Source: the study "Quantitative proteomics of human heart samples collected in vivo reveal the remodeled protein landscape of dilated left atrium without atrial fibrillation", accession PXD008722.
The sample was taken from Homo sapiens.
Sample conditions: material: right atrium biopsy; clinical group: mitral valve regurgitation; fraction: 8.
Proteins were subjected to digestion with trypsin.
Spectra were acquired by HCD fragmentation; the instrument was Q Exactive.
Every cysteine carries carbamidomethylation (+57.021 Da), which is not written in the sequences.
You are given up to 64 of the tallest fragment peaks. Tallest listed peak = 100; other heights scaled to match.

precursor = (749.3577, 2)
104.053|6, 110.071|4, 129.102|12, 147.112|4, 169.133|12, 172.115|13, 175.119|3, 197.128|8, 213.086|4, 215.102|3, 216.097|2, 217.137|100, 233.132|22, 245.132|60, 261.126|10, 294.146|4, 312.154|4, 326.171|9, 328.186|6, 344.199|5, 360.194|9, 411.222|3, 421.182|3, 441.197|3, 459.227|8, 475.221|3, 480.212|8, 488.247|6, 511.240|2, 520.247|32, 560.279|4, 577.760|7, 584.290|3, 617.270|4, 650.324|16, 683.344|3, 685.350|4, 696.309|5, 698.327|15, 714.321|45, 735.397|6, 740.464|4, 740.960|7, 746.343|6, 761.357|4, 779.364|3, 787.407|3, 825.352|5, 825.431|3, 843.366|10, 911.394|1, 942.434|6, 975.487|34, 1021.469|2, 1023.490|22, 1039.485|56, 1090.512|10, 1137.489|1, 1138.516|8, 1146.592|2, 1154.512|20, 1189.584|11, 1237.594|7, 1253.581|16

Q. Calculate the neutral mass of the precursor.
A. 1496.701 Da, calculated as (m/z − 1.00728) × 2.

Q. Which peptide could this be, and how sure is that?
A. MIVDPVEPHGEM(+15.99)K
ID confidence: 99%
Next best: -

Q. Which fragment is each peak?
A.
* 147.112 = y1
* 294.146 = y2
* 480.212 = y4
* 617.270 = y5
* 714.321 = y6
* 843.366 = y7
* 942.434 = y8
* 1039.485 = y9
* 520.247 = y9^2
* 1154.512 = y10
* 577.760 = y10^2
* 1253.581 = y11
* 245.132 = b2
* 344.199 = b3
* 459.227 = b4
* 129.102 = y1-H2O
* 650.324 = y6-CH4SO
* 696.309 = y6-H2O
* 779.364 = y7-CH4SO
* 825.352 = y7-H2O
* 975.487 = y9-CH4SO
* 1021.469 = y9-H2O
* 488.247 = y9-CH4SO^2
* 511.240 = y9-H2O^2
* 1090.512 = y10-CH4SO
* 1137.489 = y10-NH3
* 1189.584 = y11-CH4SO
* 217.137 = a2
* 169.133 = int(PV-CO)
* 197.128 = int(PV)
* 213.086 = int(DP)
* 215.102 = int(VD)
* 312.154 = int(VDP)
* 326.171 = int(PVE)
* 328.186 = int(IVD)
* 411.222 = int(VDPV)
* 421.182 = int(EPHG)
* 441.197 = int(DPVE)
* 560.279 = int(PVEPH)
* 104.053 = imm(M)
* 110.071 = imm(H)

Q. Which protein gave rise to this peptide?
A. Transcription intermediary factor 1-beta (TRIM28, Q13263), residues 378 to 390.